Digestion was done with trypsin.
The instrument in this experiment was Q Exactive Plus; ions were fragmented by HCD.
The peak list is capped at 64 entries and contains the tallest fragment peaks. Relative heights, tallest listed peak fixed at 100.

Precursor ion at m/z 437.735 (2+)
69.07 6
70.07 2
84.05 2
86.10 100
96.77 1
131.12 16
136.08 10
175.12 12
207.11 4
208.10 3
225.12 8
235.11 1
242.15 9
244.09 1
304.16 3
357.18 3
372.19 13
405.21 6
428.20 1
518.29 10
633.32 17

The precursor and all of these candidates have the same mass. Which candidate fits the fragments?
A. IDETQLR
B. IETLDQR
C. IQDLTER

The answer is IQDLTER, option C. In terms of matched b and y ions, the counts are 1 for A, 1 for B and 7 for C.

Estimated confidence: near certain, 99%
Ions assigned: 84.05 Imm-E-H2O | 86.10 Imm-L/I | 175.12 y1 | 225.12 b2-NH3 | 242.15 b2 | 244.09 int QD | 304.16 y2 | 357.18 b3 | 372.19 y6-H2O^2 | 405.21 y3 | 518.29 y4 | 633.32 y5